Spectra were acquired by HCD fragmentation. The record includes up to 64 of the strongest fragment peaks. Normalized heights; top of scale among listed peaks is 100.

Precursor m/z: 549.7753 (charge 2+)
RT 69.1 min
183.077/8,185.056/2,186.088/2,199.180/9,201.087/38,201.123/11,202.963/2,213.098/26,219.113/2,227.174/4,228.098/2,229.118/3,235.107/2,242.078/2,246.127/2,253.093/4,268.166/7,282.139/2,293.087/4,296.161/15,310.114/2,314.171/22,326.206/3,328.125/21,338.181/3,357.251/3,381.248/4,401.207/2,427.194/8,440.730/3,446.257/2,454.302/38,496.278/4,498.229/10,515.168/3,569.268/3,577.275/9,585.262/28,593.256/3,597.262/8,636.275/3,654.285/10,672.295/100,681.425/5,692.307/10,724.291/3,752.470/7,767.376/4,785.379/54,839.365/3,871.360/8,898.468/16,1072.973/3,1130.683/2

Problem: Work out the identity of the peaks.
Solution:
y2+ +HG: 213.098
y3+ +D: 328.125
y4+ +V: 427.194
y5+ +A: 498.229
y6+ +S: 585.262
y7+ +S: 672.295
y8+ +L: 785.379
y9+ +L: 898.468
b2+ +EA: 201.087
b3+ +L: 314.171
y3-H2O+: 310.114
y7-H2O+: 654.285
y8-H2O+: 767.376
y9-H2O++: 440.730
b2-H2O+: 183.077
b3-H2O+: 296.161
b5-H2O+: 496.278
int. LL-CO: 199.180
int. LS: 201.123
int. LL: 227.174
int. DH: 253.093

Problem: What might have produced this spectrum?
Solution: EALLSSAVDHG
Est. probability: 99%

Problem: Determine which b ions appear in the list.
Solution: b2 and b3.

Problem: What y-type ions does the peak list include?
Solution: y2, y3, y4, y5, y6, y7, y8 and y9.